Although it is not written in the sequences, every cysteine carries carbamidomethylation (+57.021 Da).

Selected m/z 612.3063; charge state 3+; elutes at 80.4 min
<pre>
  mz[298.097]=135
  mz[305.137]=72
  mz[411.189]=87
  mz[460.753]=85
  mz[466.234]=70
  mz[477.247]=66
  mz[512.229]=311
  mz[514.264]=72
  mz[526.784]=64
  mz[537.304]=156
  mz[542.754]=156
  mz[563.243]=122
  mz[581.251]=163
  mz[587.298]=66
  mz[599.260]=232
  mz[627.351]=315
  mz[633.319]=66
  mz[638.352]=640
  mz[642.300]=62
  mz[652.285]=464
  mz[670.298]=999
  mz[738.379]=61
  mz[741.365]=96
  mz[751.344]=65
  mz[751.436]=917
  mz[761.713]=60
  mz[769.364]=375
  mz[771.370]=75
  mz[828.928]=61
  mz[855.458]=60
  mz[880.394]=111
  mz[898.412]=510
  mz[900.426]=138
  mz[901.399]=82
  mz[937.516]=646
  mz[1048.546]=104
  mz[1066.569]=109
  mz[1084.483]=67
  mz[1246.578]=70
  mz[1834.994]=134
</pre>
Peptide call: CHLTSAVEWLTNYIK [high]
Modified residues: only the fixed ones
Molecular formula: C83H127N21O24S
Calculated mass: 1833.9084 Da
Precursor mass error: -6.1 ppm
Cleavages seen: 9 of 14
Observed mass: 1833.897 Da
Assignments:
298.097 → b2
460.753 → y7-NH3(2+)
512.229 → b4
537.304 → y4
542.754 → b9(2+)
581.251 → b5-H2O
599.260 → b5
638.352 → y5
642.300 → a6
652.285 → b6-H2O
670.298 → b6
751.436 → y6
769.364 → b7
880.394 → b8-H2O
898.412 → b8
937.516 → y7
1048.546 → y8-H2O
1084.483 → b9

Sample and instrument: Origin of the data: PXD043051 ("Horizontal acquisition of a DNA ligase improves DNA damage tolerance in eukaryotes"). Species sampled: Adineta vaga. Sample conditions: material: whole animal soluble protein extract. Peptides were produced with trypsin as the protease. Instrument used: timsTOF Pro.